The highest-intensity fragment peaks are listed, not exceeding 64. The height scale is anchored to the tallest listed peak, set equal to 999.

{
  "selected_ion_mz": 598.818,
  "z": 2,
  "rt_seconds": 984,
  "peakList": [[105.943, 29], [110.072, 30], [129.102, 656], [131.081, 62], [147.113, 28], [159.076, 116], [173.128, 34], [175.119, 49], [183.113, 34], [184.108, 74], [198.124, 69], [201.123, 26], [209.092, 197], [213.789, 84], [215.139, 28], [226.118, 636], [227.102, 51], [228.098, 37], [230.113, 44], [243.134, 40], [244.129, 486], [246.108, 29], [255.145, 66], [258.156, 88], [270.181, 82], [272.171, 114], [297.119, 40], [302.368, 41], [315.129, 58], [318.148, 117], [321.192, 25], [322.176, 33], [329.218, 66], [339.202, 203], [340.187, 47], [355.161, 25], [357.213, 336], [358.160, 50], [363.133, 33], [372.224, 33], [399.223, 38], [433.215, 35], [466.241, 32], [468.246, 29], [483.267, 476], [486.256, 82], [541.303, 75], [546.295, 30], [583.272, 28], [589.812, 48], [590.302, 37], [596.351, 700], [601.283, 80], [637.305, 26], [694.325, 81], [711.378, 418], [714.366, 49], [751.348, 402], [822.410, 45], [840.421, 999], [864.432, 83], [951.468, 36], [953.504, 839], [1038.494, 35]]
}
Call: DKIEDLPNPR (prob. 0.99)
PTMs: none | Molecular formula: C51H85N15O18 | Explained intensity: 68% | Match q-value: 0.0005 | Measured neutral mass: 1195.621 Da | Order not shown by the fragments: P7-N8
Fragment ions: [(175.119, "y(1)"), (215.139, "internal-IE-28"), (226.118, "b(2)-18"), (227.102, "b(2)-17"), (243.134, "internal-IE"), (244.129, "b(2)"), (255.145, "y(2)-17"), (272.171, "y(2)"), (329.218, "a(3)"), (339.202, "b(3)-18"), (340.187, "b(3)-17"), (357.213, "b(3)"), (358.160, "internal-IED"), (466.241, "y(4)-17"), (468.246, "b(4)-18"), (483.267, "y(4)"), (486.256, "b(4)"), (541.303, "y(9)^2"), (583.272, "b(5)-18"), (589.812, "parent-18^2"), (590.302, "parent-17^2"), (596.351, "y(5)"), (601.283, "b(5)"), (711.378, "y(6)"), (714.366, "b(6)"), (822.410, "y(7)-18"), (840.421, "y(7)"), (953.504, "y(8)")]

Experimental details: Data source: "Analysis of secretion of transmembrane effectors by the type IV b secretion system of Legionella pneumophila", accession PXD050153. The analysed material came from Legionella pneumophila. The study asks how transmembrane-domain effectors of Legionella pneumophila are secreted by the type IVb (Dot/Icm) secretion system. Bacterial crude membranes were separated on a sucrose density gradient into 12 fractions, and fractions were analysed by in-gel digestion and LC-MS/MS to profile effector localisation. Some inner membrane samples were urea-extracted before analysis. Proteins were subjected to digestion with trypsin. Acquisition details: instrument Q Exactive, fragmentation HCD.